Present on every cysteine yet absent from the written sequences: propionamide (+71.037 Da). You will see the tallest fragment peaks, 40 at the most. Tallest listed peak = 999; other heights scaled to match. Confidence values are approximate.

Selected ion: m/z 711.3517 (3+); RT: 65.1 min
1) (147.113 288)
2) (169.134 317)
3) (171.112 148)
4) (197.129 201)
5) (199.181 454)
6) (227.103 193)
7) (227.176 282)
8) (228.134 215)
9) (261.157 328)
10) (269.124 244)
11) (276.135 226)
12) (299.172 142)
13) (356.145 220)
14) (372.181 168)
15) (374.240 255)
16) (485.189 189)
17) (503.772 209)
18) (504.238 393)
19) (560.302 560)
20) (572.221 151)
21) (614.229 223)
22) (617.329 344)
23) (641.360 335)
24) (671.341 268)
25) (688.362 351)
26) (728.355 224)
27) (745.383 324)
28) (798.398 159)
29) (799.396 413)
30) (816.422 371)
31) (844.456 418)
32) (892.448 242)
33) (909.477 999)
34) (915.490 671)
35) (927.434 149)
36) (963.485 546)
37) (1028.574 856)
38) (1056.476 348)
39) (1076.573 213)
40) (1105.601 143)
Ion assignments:
ion	m/z
y1+	147.113
a2+	199.181
b2+	227.176
y2+	261.157
internal PEE	356.145
y3+	374.240
internal PEEE	485.189
y5+	560.302
internal PEEEE	614.229
y6-NH3+	671.341
y6+	688.362
b7+	798.398
y7-NH3+	799.396
y7+	816.422
b8+	927.434
y8+	963.485
b9+	1056.476
y9+	1076.573
Candidates:
1. ILESPEEEELFQQGELNK (0.99)
PTMs: none
Formula: C93H146N22O35
Error: +0.6 ppm
Matched intensity: 44%
Protein: Acyl-coenzyme A thioesterase 9, mitochondrial (ACOT9, Q3SWX2)
Location: 218-235
Organism: Bos taurus
Measured neutral mass: 2131.033 Da

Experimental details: Sample from Bos taurus. Recorded for this sample: strain: German Holstein; material: kidney cortex and medulla; medium: total mixed ration, 15% crude protein. enzyme=trypsin. Source instrument: Q Exactive HF.